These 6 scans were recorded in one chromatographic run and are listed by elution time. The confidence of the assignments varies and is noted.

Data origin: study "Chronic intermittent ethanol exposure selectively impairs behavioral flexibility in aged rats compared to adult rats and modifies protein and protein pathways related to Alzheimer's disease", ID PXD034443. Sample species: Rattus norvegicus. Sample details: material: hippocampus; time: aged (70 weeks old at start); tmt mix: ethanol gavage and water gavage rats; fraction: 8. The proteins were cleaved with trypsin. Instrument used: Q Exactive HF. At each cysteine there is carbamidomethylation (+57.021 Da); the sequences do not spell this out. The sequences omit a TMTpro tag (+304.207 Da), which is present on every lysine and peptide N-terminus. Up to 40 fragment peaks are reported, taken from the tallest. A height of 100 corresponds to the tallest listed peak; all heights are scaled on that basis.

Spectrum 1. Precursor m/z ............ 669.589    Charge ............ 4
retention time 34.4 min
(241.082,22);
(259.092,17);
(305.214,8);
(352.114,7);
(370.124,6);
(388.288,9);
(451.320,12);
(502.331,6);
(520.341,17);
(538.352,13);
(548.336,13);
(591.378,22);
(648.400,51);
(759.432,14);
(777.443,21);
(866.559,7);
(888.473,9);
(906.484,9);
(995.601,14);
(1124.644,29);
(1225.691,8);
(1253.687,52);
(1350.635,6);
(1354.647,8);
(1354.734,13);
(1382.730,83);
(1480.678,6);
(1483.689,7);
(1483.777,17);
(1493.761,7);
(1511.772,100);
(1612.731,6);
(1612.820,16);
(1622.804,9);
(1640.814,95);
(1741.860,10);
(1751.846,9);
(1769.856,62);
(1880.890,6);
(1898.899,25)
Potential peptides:
1. KEEEEEEEEEEGAS(-18.01)K - strong, 90%
Modifications: dehydration on S14; From protein: Alpha-internexin (Ina, P23565); Taxon: Rattus norvegicus; Residues whose order the peaks leave open: K1-E2
Peak labels:
internal EE-H2O	241.082
internal EE	259.092
tag ion	305.214
y1	451.320
y2-H2O	502.331
y2	520.341
y3	591.378
y4	648.400
y5-H2O	759.432
y5	777.443
b2	866.559
y6-H2O	888.473
y6	906.484
b3	995.601
b4	1124.644
a5	1225.691
b5	1253.687
a6	1354.734
b6	1382.730
a7	1483.777
b7-H2O	1493.761
b7	1511.772
a8	1612.820
b8-H2O	1622.804
b8	1640.814
a9	1741.860
b9-H2O	1751.846
b9	1769.856
b10-H2O	1880.890
b10	1898.899

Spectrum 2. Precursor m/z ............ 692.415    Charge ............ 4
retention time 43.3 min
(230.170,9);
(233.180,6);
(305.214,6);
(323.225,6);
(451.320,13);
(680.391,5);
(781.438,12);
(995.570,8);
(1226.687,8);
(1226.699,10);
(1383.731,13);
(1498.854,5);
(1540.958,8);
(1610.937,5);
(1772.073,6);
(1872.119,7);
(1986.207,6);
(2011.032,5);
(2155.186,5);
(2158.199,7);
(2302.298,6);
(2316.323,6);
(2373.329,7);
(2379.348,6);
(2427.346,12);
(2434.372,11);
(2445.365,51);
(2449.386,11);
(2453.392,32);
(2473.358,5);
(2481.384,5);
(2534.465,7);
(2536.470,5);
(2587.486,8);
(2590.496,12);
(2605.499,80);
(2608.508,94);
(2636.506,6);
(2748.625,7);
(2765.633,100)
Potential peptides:
1. STGKEN(+0.98)KITITNDK - moderate, 65%
Peak labels:
tag ion	305.214
y1	451.320
y3	680.391
y4	781.438
y6	995.570
b6	1226.687
y8	1540.958
b8	1772.073
b10	1986.207
b13	2316.323

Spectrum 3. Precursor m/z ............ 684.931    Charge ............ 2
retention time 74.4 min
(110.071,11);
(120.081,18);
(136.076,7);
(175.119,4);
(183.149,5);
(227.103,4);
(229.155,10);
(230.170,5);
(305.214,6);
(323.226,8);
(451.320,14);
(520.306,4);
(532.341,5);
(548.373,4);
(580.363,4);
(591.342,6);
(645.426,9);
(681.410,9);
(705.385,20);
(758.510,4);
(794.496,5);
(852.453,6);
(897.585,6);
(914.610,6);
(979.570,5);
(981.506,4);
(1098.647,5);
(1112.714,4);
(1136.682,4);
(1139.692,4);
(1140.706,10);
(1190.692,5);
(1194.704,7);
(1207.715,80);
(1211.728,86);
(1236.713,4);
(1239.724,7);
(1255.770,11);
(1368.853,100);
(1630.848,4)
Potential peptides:
1. GVALLRPEPL - moderate, 75%
2. VGARTEK - very weak, 5%
Peak labels under the best match:
y2	229.155
tag ion	305.214
b3	532.341
b4	645.426
b5	758.510
b6-NH3	897.585
b6	914.610
a8	1112.714
b8	1140.706
precursor	1368.853

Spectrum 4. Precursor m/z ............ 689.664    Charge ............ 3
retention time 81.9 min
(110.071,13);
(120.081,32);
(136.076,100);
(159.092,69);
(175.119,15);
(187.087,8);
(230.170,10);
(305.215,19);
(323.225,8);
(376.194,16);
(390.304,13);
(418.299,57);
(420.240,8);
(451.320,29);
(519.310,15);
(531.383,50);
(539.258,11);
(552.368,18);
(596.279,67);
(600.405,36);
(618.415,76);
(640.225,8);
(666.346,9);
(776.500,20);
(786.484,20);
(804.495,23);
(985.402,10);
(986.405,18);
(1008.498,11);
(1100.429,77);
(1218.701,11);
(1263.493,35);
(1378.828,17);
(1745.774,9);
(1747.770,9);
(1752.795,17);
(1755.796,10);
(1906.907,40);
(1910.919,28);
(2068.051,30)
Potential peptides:
1. LISWYDN(-17.03)EYGYSNR - moderate, 70%
Peak labels:
imm(Y)	136.076
imm(W)	159.092
y1	175.119
tag ion	305.215
y3	376.194
a1	390.304
b1	418.299
b2	531.383
y4	539.258
y5	596.279
b3-H2O	600.405
b3	618.415
a4	776.500
b4-H2O	786.484
b4	804.495
y8	985.402
y9	1100.429
y10	1263.493

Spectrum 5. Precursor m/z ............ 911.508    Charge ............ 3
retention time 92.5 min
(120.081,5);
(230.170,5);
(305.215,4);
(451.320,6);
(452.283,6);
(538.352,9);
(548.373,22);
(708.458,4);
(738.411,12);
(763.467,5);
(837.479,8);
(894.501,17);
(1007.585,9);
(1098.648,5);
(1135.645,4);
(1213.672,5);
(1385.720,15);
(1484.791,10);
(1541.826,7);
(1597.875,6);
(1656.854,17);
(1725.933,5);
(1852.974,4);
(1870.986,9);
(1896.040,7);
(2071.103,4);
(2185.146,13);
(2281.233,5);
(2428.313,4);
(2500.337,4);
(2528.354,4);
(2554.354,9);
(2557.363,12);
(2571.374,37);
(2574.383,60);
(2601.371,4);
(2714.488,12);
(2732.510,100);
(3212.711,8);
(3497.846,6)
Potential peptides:
1. FTANVGIQIVGDDLTVTNPK, carrying a sodium ion in place of a proton (+21.982 Da) at an undetermined site - strong, 90%
From protein: Gamma-enolase (Eno2, P07323); Taxon: Rattus norvegicus
Peak labels:
imm(F)	120.081
tag ion	305.215
y1	451.320
b1	452.283
y2	548.373
b4	738.411
y4	763.467
b5	837.479
b6	894.501
b7	1007.585
b8	1135.645
y10	1385.720
y11	1484.791
b12	1541.826
y12	1597.875
b13	1656.854
y13	1725.933
b15-H2O	1852.974
b15	1870.986
y15	1896.040
b17	2071.103
b18	2185.146
y19	2281.233
precursor	2732.510

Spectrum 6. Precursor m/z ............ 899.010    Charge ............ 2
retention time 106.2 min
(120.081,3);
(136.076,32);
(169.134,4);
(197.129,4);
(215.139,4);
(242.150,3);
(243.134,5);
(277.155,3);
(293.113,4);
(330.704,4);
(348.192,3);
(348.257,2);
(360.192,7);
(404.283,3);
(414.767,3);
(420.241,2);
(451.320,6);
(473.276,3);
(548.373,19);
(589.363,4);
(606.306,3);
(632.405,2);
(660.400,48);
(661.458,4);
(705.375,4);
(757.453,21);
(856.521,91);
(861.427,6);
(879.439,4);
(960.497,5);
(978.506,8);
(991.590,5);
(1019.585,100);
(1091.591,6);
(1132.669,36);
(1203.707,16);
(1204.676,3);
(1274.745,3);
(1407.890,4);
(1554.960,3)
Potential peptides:
1. VGAGAPVYLAAVLEY - very strong, 99%
Modifications: only the fixed ones; Residues whose order the peaks leave open: G2-G4, V12-Y15
Peak labels:
imm(Y)	136.076
internal PV-CO	169.134
internal PV	197.129
internal LE-CO	215.139
internal AAV	242.150
internal LE	243.134
internal YL	277.155
y2-H2O	293.113
internal YLA	348.192
internal PVY	360.192
b1	404.283
internal PVYL	473.276
b4	589.363
a5	632.405
b5	660.400
b6	757.453
b7	856.521
a8	991.590
b8	1019.585
b9	1132.669
b10	1203.707
b11	1274.745